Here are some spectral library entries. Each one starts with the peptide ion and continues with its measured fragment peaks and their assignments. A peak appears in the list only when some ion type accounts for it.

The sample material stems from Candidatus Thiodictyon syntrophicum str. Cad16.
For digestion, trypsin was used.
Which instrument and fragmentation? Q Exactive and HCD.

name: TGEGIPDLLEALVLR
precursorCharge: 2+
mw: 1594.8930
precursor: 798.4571
peaks:
  159.08: 75  # b2+
  175.12: 28  # y1+
  187.07: 119  # internal GE
  213.09: 26  # internal PD
  244.09: 28  # internal GEG
  288.12: 26  # b3+
  326.17: 42  # internal IPD
  327.13: 86  # b4-H2O+
  345.14: 214  # b4+
  430.23: 225  # a5+
  440.21: 42  # b5-H2O+
  458.22: 77  # b5+
  569.84: 22  # y10++
  571.39: 35  # y5+
  700.44: 62  # y6+
  813.51: 28  # y7+
  926.60: 106  # y8+
  1138.68: 999  # y10+
Confidence: confident, 99%

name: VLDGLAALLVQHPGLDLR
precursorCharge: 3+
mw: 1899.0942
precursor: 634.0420
peaks:
  175.12: 205  # y1+
  185.17: 873  # a2+
  213.16: 327  # b2+
  228.14: 45  # internal VQ
  242.15: 79  # internal GLA
  256.17: 182  # internal LAA
  286.14: 357  # internal LDG
  288.20: 999  # y2+
  298.21: 49  # internal ALL
  357.18: 114  # internal DGLA
  369.25: 61  # internal LAAL
  385.21: 104  # b4+
  399.22: 60  # internal LDGL
  459.25: 52  # y8-H2O++
  517.79: 50  # y9++
  666.40: 68  # y12++
  666.89: 86  # y12++ isotope
  670.39: 843  # y6+
  807.45: 451  # y7+
  844.48: 103  # y16++
  844.98: 165  # y16++ isotope
  918.48: 244  # y8-NH3+
  935.51: 450  # y8+
  1034.57: 337  # y9+
  1147.66: 290  # y10+
  1260.74: 101  # y11+
  1331.79: 103  # y12+
Confidence: confident, 99%

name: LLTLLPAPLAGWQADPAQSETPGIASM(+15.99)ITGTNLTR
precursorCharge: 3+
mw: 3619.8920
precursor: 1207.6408
peaks:
  155.08: 100  # internal PG
  169.10: 160  # internal PA
  175.12: 57  # y1+
  199.18: 104  # a2+
  215.14: 221  # internal LT
  227.18: 245  # b2+
  268.16: 97  # internal PGI
  276.17: 104  # y2+
  282.18: 90  # internal LPA
  297.16: 281  # internal PAQ
  310.21: 559  # b3-H2O+
  315.13: 56  # internal QAD
  318.13: 55  # internal SET
  328.22: 813  # b3+
  339.20: 79  # internal PLAG
  379.23: 78  # internal LPAP
  389.25: 60  # y3+
  413.31: 181  # a4+
  423.30: 801  # b4-H2O+
  441.31: 683  # b4+
  450.27: 184  # internal PAPLA
  503.29: 317  # y4+
  507.29: 68  # internal PAPLAG
  526.40: 310  # a5+
  536.38: 347  # b5-H2O+
  554.39: 449  # b5+
  604.34: 80  # y5+
  614.28: 81  # internal PAQSET
  661.36: 701  # y6+
  704.47: 114  # b7-H2O+
  722.48: 202  # b7+
  724.38: 716  # y14++
  762.41: 529  # y7+
  875.49: 392  # y8+
  958.53: 88  # y9-CH4SO+
  1045.57: 265  # y10-CH4SO+
  1109.56: 392  # y10+
  1116.60: 340  # y11-CH4SO+
  1180.59: 585  # y11+
  1246.75: 90  # b12+
  1383.76: 529  # y14-CH4SO+
  1447.76: 999  # y14+
  1548.80: 195  # y15+
  1549.81: 236  # y15+ isotope
  1560.87: 171  # b15+
  1764.88: 104  # y17+
Confidence: confident, 99%

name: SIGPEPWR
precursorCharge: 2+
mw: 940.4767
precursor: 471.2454
peaks:
  127.09: 56  # internal GP-CO
  155.08: 81  # internal GP
  173.13: 999  # a2+
  175.12: 71  # y1+
  201.12: 91  # b2+
  227.10: 51  # internal PE
  240.13: 37  # b3-H2O+
  371.19: 69  # y6++
  441.22: 64  # y3-NH3+
  458.25: 628  # y3+
  569.28: 83  # y4-H2O+
  587.29: 78  # y4+
  684.35: 106  # y5+
  724.34: 70  # y6-NH3+
  741.37: 932  # y6+
Confidence: confident, 99%

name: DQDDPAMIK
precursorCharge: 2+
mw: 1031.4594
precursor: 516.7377
peaks:
  129.10: 116  # y1-H2O+
  130.09: 119  # y1-NH3+
  147.11: 236  # y1+
  169.10: 147  # internal PA
  216.10: 42  # a2+
  226.08: 142  # b2-H2O+
  227.07: 270  # b2-NH3+
  242.19: 23  # y2-H2O+
  244.09: 271  # b2+
  260.20: 203  # y2+
  280.17: 87  # y5++
  284.12: 44  # internal DPA
  300.14: 226  # internal PAM
  342.09: 44  # b3-NH3+
  359.12: 89  # b3+
  391.24: 148  # y3+
  399.15: 141  # internal DDPA
  413.22: 119  # internal PAMI
  462.27: 114  # y4+
  474.15: 31  # b4+
  559.33: 999  # y5+
  674.35: 141  # y6+
  789.38: 396  # y7+
  900.42: 79  # y8-NH3+
Confidence: confident, 99%

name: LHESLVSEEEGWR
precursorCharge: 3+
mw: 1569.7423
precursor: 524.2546
peaks:
  158.09: 66  # y1-NH3+
  159.09: 587  # immonium W
  175.12: 557  # y1+
  187.11: 59  # internal VS
  189.09: 189  # internal ES-CO
  199.07: 85  # internal ES-H2O
  217.08: 326  # internal ES
  241.08: 90  # internal EE-H2O
  251.15: 407  # b2+
  259.09: 74  # internal EE
  361.20: 98  # y2+
  418.22: 955  # y3+
  467.22: 109  # b4+
  529.25: 120  # y4-H2O+
  547.26: 945  # y4+
  552.31: 153  # a5+
  562.30: 371  # b5-H2O+
  580.31: 684  # b5+
  658.29: 124  # y5-H2O+
  676.31: 999  # y5+
  679.38: 196  # b6+
  892.37: 716  # y7+
Confidence: confident, 99%